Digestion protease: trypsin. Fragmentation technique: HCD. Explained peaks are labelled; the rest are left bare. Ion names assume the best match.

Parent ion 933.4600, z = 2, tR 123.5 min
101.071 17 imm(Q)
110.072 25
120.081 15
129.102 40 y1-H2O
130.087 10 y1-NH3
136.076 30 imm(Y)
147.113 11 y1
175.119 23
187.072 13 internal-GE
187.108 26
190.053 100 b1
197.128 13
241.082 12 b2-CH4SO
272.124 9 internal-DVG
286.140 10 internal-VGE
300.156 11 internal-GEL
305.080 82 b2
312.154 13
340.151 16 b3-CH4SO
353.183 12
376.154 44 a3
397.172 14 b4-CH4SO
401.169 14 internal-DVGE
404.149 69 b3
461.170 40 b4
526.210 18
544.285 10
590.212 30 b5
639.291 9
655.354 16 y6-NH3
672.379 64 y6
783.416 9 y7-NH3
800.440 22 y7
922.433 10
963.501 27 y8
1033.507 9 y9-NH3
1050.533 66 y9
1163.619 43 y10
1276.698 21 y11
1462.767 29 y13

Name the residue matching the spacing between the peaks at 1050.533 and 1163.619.
The difference is 113.086, which corresponds to leucine or isoleucine (L/I), residue mass 113.084.

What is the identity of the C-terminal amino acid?
The residue is lysine (K).

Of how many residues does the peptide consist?
It contains 16 residues.

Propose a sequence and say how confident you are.
[Acetyl]-M[Oxidation]DVGELLSYQPNRGTK
Confidence: confident